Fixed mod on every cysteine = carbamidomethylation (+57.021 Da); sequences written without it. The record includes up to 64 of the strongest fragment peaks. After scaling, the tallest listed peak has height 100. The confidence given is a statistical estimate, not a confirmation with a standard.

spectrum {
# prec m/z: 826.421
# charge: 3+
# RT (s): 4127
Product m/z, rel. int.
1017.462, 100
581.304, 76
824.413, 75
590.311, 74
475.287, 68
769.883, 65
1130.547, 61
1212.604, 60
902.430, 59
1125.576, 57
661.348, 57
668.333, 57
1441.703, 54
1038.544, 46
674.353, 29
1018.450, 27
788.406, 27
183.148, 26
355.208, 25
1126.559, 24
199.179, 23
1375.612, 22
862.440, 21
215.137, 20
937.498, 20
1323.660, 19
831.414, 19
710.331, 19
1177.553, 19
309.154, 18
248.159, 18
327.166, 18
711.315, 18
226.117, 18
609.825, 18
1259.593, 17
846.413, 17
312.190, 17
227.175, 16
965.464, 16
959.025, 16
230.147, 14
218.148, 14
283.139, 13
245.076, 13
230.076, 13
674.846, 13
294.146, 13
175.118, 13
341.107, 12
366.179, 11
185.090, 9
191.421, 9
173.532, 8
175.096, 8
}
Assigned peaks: 1017.462 = y9, 581.304 = y5, 1130.547 = y10, 902.430 = y8, 668.333 = y6, 674.353 = b11 2+, 788.406 = b13 2+, 355.208 = y3, 199.179 = a2, 862.440 = b7, 609.825 = b10 2+, 1259.593 = y11, 227.175 = b2, 218.148 = y2
Best hit: LLNQHQQLKDEIDAYSPEHAK
Probability correct: 99%
PTMs: none
Elemental formula: C108H169N31O36
Calculated monoisotopic mass: 2476.2347 Da
Protein: Spectrin beta chain (MEDL_33066, A0A8S3SNE2)
Protein positions: 1010-1030

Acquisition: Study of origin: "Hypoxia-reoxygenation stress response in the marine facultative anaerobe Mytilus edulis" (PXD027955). Sample organism: Mytilus edulis. Sample conditions: material: digestive gland mitochondria; extract: phosphoprotein enrichment; treatment: normoxic control. Digestion enzyme: trypsin. Measurements were performed with Q Exactive as the instrument.